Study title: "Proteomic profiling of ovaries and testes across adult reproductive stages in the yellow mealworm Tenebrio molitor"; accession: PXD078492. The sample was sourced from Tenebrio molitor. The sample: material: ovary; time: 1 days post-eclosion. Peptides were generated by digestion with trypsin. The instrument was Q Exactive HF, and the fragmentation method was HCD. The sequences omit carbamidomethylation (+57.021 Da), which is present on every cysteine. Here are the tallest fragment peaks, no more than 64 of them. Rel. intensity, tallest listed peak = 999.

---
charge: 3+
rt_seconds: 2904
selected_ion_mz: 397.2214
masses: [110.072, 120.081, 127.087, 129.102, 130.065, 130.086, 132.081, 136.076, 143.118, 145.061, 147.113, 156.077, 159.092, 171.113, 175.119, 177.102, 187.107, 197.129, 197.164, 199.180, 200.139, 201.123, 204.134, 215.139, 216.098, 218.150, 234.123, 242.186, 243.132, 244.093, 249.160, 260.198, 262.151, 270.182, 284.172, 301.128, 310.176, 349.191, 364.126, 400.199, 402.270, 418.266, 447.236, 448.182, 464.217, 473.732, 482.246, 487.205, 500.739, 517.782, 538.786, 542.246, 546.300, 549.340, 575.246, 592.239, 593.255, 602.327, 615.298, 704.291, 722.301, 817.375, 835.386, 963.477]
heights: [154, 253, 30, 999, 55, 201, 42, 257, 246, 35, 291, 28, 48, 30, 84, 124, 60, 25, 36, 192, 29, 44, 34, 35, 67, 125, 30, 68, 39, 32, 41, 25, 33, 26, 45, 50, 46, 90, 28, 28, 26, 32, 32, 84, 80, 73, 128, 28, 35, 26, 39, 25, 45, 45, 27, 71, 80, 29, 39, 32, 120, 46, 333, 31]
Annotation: 147.11 y1 +K | 218.15 y2 +A | 349.19 y3 +M | 464.22 y4 +D | 593.26 y5 +E | 722.30 y6 +E | 835.39 y7 +L | 963.48 y8 +K | 482.25 y8(2+) | 538.79 y9(2+) +I | 129.10 y1-H2O | 130.09 y1-NH3 | 200.14 y2-H2O | 201.12 y2-NH3 | 575.25 y5-H2O | 704.29 y6-H2O | 817.38 y7-H2O | 473.73 y8-NH3(2+) | 199.18 a2 | 487.21 LEED internal
Best match: LIKLEEDMAK [0.99]
PTMs: none; Formula: C52H92N12O17S; Calculated mass: 1188.6424 Da; Mass error: -0.0 ppm; Matched intensity: 53%; Bond coverage: 9 of 9; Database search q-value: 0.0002; Protein match: Protein disulfide-isomerase (GEV33_011482, A0A8J6HC11); Position in protein: 317-326; Residues the ladder does not order: none